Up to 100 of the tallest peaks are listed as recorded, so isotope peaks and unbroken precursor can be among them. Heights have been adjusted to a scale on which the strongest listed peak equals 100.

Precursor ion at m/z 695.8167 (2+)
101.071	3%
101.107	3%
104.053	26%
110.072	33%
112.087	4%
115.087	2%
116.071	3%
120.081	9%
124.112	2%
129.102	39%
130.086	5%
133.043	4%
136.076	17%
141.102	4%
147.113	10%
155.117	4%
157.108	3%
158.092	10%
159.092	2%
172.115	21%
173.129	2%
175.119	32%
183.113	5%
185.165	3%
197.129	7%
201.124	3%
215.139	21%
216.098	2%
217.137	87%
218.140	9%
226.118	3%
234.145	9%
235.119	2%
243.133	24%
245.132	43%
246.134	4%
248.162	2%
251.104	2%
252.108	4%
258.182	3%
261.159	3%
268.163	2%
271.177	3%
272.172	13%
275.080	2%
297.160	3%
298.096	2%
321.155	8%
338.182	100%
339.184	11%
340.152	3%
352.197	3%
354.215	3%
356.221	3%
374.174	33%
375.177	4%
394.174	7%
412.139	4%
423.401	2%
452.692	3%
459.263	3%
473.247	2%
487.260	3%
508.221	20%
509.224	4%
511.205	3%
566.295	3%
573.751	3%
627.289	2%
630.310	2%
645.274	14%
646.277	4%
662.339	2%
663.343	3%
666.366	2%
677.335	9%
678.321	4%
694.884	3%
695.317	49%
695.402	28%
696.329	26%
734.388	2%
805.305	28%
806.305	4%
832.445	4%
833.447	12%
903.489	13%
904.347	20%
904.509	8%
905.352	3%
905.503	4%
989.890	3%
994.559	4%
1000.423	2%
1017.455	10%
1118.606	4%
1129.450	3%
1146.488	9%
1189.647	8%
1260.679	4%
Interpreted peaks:
m/z 101.11: immonium K
m/z 104.05: immonium M
m/z 110.07: immonium H
m/z 129.10: y1-H2O
m/z 130.09: y1-NH3
m/z 133.04: immonium C(cam)
m/z 147.11: y1
m/z 217.14: a2
m/z 218.14: a2 iso1
m/z 234.15: y2
m/z 245.13: b2
m/z 246.13: b2 iso1
m/z 374.17: b3
m/z 375.18: b3 iso1
m/z 394.17: y3
m/z 412.14: internal C[Carbamidomethyl]HN
m/z 452.69: y7²⁺
m/z 459.26: a4
m/z 487.26: b4
m/z 508.22: y4
m/z 509.22: y4 iso1
m/z 511.21: internal VC[Carbamidomethyl]HN
m/z 573.75: y9²⁺
m/z 645.27: y5
m/z 646.28: y5 iso1
m/z 805.31: y6
m/z 806.31: y6 iso1
m/z 1000.42: y8-NH3
m/z 1017.46: y8
m/z 1146.49: y9
Leading candidate: MLEIVC[Carbamidomethyl]HNC[Carbamidomethyl]SK
Confidence: 0.99
Could also be: none found
PTMs: carbamidomethylation on C6 and carbamidomethylation on C9; Formula: C56H95N17O18S3; Precursor mass error: -1.1 ppm; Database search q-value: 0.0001; Protein match: DNA-directed RNA polymerase subunit (NCU02103, Q7SDN0); Location: 104-114; Residues whose order the peaks leave open: M1-L2

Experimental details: Origin (species): Neurospora crassa. Recorded for this sample: strain: FGSC 2489; genotype: wild type; medium: Vogel's salts, pre-grown on 2% sucrose; treatment: glucomannodextrins; dose: 2 mM; time: 2 minute. Protein digestion was performed with trypsin. Run on Q Exactive.